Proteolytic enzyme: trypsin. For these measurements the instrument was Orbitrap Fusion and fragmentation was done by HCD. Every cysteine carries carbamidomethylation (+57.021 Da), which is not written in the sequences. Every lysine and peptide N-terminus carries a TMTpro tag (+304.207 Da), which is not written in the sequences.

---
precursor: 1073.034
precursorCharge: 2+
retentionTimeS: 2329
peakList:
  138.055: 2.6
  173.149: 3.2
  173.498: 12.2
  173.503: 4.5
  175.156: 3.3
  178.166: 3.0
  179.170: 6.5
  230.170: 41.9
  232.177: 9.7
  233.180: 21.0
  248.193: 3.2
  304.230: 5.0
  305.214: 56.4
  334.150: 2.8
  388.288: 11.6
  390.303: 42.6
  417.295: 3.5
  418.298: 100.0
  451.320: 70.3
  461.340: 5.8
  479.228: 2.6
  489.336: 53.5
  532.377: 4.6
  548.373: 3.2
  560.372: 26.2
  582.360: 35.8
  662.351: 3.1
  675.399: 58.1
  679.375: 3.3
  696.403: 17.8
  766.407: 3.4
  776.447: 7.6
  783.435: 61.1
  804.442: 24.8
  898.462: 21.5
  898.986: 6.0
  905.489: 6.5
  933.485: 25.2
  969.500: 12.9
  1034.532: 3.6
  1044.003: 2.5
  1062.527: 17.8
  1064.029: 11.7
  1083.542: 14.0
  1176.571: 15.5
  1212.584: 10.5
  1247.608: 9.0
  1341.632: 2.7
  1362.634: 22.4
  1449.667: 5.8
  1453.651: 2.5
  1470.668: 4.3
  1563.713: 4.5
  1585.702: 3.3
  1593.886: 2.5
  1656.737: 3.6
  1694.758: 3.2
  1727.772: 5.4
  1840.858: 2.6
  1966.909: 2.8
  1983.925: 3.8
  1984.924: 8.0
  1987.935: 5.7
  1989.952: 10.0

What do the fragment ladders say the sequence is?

The precursor at m/z 1073.034 with charge 2+ has a neutral mass of 2144.053 Da.

For the y series, read from the C-terminus and start from water plus a proton (19.018):
y1 451.320: +432.302 = K(+304.21)
y2 582.360: +131.040 = M
y3 696.403: +114.043 = N
y4 783.435: +87.032 = S
y5 898.462: +115.027 = D
y6 969.500: +71.038 = A
y7 1083.542: +114.042 = N
y8 1212.584: +129.042 = E
y9 1341.632: +129.048 = E
y10 1470.668: +129.036 = E
y11 1585.702: +115.034 = D
y12 1656.737: +71.035 = A
y13 1727.772: +71.035 = A
From: last y ion; to: whole peptide (MH+); difference: 417.29 = L/I with the terminal +304.21

Reading from the N-terminal end, the b series starts at a proton (1.007):
b1 418.298: +417.291 = L/I with the terminal +304.21
b2 489.336: +71.038 = A
b3 560.372: +71.036 = A
b4 675.399: +115.027 = D
b5 804.442: +129.043 = E
b6 933.485: +129.043 = E
b7 1062.527: +129.042 = E
b8 1176.571: +114.044 = N
b9 1247.608: +71.037 = A
b10 1362.634: +115.026 = D
b11 1449.667: +87.033 = S
b12 1563.713: +114.046 = N
b13 1694.758: +131.045 = M
Taking water and the last b ion from MH+ leaves 432.29 = K(+304.21)

The peptide in the match is LAADEEENADSNMK, at 2144.055 Da by calculation. The masses do not tell L from I, so that choice is not read from the ladders.

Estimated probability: 0.99
Peak annotations: 451.32: y1, 582.36: y2, 696.40: y3, 783.44: y4, 898.46: y5, 969.50: y6, 1083.54: y7, 1212.58: y8, 1341.63: y9, 1470.67: y10, 1585.70: y11, 1656.74: y12, 1727.77: y13, 418.30: b1, 489.34: b2, 560.37: b3, 675.40: b4, 804.44: b5, 933.49: b6, 1062.53: b7, 1176.57: b8, 1247.61: b9, 1362.63: b10, 1449.67: b11, 1563.71: b12, 1694.76: b13, 679.38: y3-NH3, 766.41: y4-NH3, 1453.65: y10-NH3, 390.30: a1, 461.34: a2, 532.38: a3, 776.45: a5, 905.49: a6, 1034.53: a7, 1064.03: parent-H2O^2+, 305.21: cleaved tag